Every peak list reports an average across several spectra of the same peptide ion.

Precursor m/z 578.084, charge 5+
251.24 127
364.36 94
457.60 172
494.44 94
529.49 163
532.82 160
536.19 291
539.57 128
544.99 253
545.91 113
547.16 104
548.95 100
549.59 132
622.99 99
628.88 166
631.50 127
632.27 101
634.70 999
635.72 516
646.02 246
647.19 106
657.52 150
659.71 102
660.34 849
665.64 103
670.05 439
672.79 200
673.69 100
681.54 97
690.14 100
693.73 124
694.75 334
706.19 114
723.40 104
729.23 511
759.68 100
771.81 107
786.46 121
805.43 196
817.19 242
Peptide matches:
1) IHLLKS(ph)VDMHDNLNFDKESIYFK (confidence 90%)
2) IHLLKSVDMHDNLNFDKES(ph)IYFK (confidence 5%)
Modifications: phosphorylation on S6
Molecular formula: C128H197N32O40PS
Bonds covered: 8 of 22
Ions assigned for the leading candidate:
ion	m/z
y15^3	634.70
y10^2	646.02
y13^2	817.19
y5	657.52
b2	251.24
b12-98^2 or y11-18^2	693.73
y6	786.46
y12^2	759.68
b3	364.36

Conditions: Sample source (organism): Plasmodium falciparum. The peptide ions were fragmented by CID. Low-resolution MS/MS; allow 0.5 m/z on fragment masses.